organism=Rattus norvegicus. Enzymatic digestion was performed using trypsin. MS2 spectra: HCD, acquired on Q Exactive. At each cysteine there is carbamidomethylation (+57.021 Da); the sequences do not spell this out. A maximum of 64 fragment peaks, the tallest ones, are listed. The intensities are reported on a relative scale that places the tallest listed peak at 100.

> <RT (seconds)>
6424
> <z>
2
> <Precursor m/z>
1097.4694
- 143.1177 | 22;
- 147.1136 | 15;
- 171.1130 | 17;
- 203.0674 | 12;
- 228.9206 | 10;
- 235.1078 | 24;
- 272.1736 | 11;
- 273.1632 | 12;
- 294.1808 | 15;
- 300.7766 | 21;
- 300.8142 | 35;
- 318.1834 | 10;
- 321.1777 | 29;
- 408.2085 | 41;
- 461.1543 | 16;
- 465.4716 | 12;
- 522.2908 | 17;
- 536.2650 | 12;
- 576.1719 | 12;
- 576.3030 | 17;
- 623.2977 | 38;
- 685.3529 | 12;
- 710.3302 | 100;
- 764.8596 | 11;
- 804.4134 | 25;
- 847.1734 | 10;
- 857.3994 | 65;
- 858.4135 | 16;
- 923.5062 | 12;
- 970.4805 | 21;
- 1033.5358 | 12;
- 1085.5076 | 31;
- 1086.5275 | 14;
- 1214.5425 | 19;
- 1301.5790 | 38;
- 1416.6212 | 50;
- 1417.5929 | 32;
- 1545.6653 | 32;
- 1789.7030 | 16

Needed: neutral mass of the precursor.
By the relation M = (m/z − 1.00728) × 2, M is 2192.924 Da.

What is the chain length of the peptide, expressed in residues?
Number of residues: 20.

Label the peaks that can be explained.
m/z 710.33: y7
m/z 857.40: y8
m/z 1416.62: y13
m/z 408.21: y4
m/z 623.30: y6
m/z 1301.58: y12
m/z 1545.67: y14
m/z 1085.51: y10
m/z 321.18: y3
m/z 235.11: internal-FS
m/z 143.12: a2
m/z 970.48: y9
m/z 1214.54: y11
m/z 171.11: b2
m/z 1789.70: y16
m/z 461.15: internal-SDEE
m/z 147.11: y1
m/z 536.27: y5
m/z 203.07: internal-SD
m/z 318.18: b3

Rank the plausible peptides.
{"GLFSDEEDSEDLFSSQSSSK": "99%"}

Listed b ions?
b2 and b3.

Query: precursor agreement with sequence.
We calculate m/z 1097.4689, so the error is +0.4 ppm.

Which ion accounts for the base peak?
The ion at m/z 710.3302 is y7, corresponding to the last 7 residues (SSQSSSK), charge 1+.